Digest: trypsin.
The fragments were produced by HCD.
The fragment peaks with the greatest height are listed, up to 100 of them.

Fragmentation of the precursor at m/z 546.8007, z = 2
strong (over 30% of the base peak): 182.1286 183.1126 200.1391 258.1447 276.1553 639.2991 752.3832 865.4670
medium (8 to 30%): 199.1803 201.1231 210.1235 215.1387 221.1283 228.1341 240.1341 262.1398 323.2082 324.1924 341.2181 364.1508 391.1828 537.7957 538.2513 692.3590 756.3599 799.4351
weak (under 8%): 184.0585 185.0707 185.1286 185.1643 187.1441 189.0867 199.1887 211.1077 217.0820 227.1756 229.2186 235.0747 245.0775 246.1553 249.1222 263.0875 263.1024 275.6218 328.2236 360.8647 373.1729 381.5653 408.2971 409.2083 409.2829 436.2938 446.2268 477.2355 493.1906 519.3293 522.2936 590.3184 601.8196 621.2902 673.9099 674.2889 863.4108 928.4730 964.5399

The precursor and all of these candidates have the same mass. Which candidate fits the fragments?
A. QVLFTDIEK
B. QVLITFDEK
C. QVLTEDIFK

Option: B; peptide: QVLITFDEK. A count of matched b and y ions gives 6 for A, 9 for B and 7 for C.

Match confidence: 99%
Ion assignments:
  276.1553 y2+
  391.1828 y3+
  538.2513 y4+
  639.2991 y5+
  752.3832 y6+
  865.4670 y7+
  964.5399 y8+
  228.1341 b2+
  341.2181 b3+
  258.1447 y2-H2O+
  373.1729 y3-H2O+
  621.2902 y5-H2O+
  210.1235 b2-H2O+
  211.1077 b2-NH3+
  323.2082 b3-H2O+
  324.1924 b3-NH3+
  436.2938 b4-H2O+
  799.4351 b7-H2O+
  928.4730 b8-H2O+
  200.1391 a2+
  537.7957 p-H2O++
  187.1441 internal-IT-CO
  199.1803 internal-LI-CO
  215.1387 internal-IT
  217.0820 internal-DE-CO
  221.1283 internal-TF-CO
  227.1756 internal-LI
  245.0775 internal-DE
  249.1222 internal-TF
  263.1024 internal-FD
  328.2236 internal-LIT
  364.1508 internal-TFD
  477.2355 internal-ITFD
  493.1906 internal-TFDE